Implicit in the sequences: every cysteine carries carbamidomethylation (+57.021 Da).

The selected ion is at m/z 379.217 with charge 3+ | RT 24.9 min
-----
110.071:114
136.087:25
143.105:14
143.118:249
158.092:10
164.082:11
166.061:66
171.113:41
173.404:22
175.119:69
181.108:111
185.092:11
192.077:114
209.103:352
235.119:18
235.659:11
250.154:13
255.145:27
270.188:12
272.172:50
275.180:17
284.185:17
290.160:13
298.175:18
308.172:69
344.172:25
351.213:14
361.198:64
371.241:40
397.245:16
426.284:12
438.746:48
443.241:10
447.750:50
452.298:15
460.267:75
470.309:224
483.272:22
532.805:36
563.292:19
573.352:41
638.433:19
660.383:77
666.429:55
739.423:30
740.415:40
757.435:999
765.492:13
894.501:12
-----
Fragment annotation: 175.119 [y1], 361.198 [y2], 460.267 [y3], 573.352 [y4], 660.383 [y5], 757.435 [y6], 894.501 [y7], 447.750 [y7++], 483.272 [y8++], 532.805 [y9++], 171.113 [b2], 563.292 [b6], 158.092 [y1-NH3], 344.172 [y2-NH3], 443.241 [y3-NH3], 739.423 [y6-H2O], 740.415 [y6-NH3], 438.746 [y7-H2O++], 143.118 [a2], 181.108 [int AH-CO], 185.092 [int PS], 209.103 [int AH], 235.119 [int HP], 298.175 [int PSI], 308.172 [int VAH], 397.245 [int PSIV], 110.071 [Imm-H]
Suggested sequence: AVAHPSIVWR (prob. 99%)
Calculated monoisotopic mass: 1134.6298 Da
Share of listed intensity explained: 77%
Cleavages seen: 9 of 9
Protein: D-alanyl-D-alanine carboxypeptidase (FEAC_08450, A0A0D8FWD0)
Residues: 408-417
Taxon: Ferrimicrobium acidiphilum
Neutral mass: 1134.629 Da
Peptide ends: one end was not made by the enzyme

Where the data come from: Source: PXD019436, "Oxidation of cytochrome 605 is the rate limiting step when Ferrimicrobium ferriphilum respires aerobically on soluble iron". Species: Ferrimicrobium acidiphilum DSM 19497. Conditions of this sample: strain: DSM 19497; material: cells. Protease used: trypsin. Instrument and fragmentation method: Orbitrap Fusion, HCD.